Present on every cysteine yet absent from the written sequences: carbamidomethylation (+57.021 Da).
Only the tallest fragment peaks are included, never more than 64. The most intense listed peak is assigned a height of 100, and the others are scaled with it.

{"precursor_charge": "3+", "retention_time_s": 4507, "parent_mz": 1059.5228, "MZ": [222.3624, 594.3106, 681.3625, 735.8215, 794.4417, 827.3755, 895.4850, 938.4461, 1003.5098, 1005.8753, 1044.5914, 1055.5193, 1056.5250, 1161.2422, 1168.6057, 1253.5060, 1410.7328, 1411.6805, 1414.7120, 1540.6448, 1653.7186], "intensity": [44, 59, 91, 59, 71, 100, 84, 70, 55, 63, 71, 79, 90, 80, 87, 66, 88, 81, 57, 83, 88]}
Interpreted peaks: 681.3625 y6 | 794.4417 y7 +L | 895.4850 y8 +T | 1055.5193 y9 +C | 1168.6057 y10 +L | 1410.7328 y12 +EI | 938.4461 b9 | 1540.6448 b15 | 1653.7186 b16 +I | 827.3755 b16(2+) | 1056.5250 y9 isotope
Leading candidate: ELHDAMAGIGTDEEAIIEILCTLSNYGIK, 0.90
PTMs: only the fixed ones; Explained intensity: 59%; Precursor neutral mass: 3175.547 Da; Residues whose order the peaks leave open: E1-I9, G10-A15, E18-I19, S24-K29

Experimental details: The proteins underwent trypsin digestion. Analysis was carried out on Q Exactive HF.